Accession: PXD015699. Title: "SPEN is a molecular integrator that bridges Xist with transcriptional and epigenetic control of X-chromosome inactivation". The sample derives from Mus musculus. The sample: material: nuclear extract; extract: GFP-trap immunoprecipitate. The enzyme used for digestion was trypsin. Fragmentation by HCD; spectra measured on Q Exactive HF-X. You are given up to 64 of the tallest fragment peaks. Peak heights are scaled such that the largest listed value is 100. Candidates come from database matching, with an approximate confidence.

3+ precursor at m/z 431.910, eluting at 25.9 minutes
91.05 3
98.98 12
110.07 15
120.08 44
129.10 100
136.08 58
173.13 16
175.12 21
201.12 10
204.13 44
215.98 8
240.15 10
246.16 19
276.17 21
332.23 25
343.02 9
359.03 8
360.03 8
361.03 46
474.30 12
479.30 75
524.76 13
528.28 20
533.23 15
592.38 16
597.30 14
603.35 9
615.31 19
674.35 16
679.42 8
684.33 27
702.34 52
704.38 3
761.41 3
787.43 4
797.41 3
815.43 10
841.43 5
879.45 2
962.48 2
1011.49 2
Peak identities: 204.13 [y2 +GK], 332.23 [y3 +K], 479.30 [y4 +F], 240.15 [y4^2], 592.38 [y5 +I], 679.42 [y6 +S], 528.28 [b4], 615.31 [b5 +S], 702.34 [b6 +S], 815.43 [b7 +I], 129.10 [y1-H2O], 597.30 [b5-H2O], 684.33 [b6-H2O], 797.41 [b7-H2O], 674.35 [a6], 787.43 [a7], 173.13 [SI-CO internal], 201.12 [SI internal], 276.17 [FK internal], 120.08 [imm. F]
Match: LREESSIFKGK
Confidence in the match: 99%
Modified residues: none
Intensity explained: 66%
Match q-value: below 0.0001
Protein's organism: Mus musculus
Neutral mass: 1292.708 Da
Stretches of unproven order: L1-E4, G10-K11